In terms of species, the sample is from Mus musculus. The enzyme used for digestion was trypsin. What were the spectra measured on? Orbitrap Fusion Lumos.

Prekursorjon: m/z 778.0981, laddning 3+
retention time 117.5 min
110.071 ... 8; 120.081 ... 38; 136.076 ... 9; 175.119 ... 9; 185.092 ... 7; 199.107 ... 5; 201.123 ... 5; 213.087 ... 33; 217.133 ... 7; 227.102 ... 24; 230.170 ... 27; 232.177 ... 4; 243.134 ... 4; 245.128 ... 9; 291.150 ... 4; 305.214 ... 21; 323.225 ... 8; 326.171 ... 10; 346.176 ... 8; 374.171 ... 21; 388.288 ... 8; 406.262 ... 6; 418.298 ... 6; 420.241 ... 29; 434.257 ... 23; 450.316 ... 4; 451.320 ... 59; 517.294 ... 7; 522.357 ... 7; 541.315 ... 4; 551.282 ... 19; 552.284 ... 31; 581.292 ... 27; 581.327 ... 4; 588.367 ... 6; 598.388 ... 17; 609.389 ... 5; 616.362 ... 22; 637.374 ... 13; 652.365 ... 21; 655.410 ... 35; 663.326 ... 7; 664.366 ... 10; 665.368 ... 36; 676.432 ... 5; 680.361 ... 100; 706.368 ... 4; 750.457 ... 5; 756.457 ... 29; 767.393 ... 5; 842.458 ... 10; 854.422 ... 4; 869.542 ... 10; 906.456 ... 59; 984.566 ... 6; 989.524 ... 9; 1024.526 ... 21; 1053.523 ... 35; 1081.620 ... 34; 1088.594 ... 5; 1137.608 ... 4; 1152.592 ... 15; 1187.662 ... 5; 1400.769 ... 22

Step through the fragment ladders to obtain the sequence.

The precursor sits at m/z 778.0981 with charge 3+, so the neutral mass is 2331.272 Da.

y-ion series, C-terminus onward, starting at 19.018 (water plus a proton):
y1 451.320: +432.302 = K(+304.21)
y2 598.388: +147.068 = F
y3 655.410: +57.022 = G
y4 756.457: +101.047 = T
y5 869.542: +113.085 = L/I
y6 984.566: +115.024 = D
y7 1081.620: +97.054 = P
Beyond the last y ion, up to the whole peptide (MH+): 1250.66 = a gap of unknown composition

The b ladder begins at 1.007 (a proton) and is read from the N-terminus:
b1 434.257: +433.250 = E with the terminal +304.21
b2 581.292: +147.035 = M(+15.99)
b3 680.361: +99.069 = V
b5 906.456: +226.095 = a mass that would fit E + P
b6 1053.523: +147.067 = F
b7 1152.592: +99.069 = V

Across the two ladders, b 1152.592 to the complement of y 1081.620: 99.08 = V

That gives [TMTpro]-EM[Oxidation]V<226.095>FVVPDLTGFK[TMTpro]; these steps do not settle the rest. L stands for leucine or isoleucine, which have the same mass.

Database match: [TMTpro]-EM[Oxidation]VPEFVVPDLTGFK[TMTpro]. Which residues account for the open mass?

226.095 = PE (calculated 226.095)
The whole peptide comes to 2331.268 Da, against 2331.272 measured.

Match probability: 0.99
Identified fragments: immonium F at 120.081, int(PD-CO) at 185.092, int(PE-CO) at 199.107, int(PD) at 213.087, int(PE) at 227.102, whole tag at 305.214, int(VPE) at 326.171, int(PEF) at 374.171, a1 at 406.262, b1 at 434.257, y1 at 451.320, b2-CH4SO at 517.294, y7²⁺ at 541.315, b2 at 581.292, y2 at 598.388, b3-CH4SO at 616.362, a3 at 652.365, y3 at 655.410, b3 at 680.361, y4 at 756.457, b5-CH4SO at 842.458, y5 at 869.542, b5 at 906.456, y6 at 984.566, b6-CH4SO at 989.524, b6 at 1053.523, y7 at 1081.620, b7-CH4SO at 1088.594, b7 at 1152.592, b8-CH4SO at 1187.662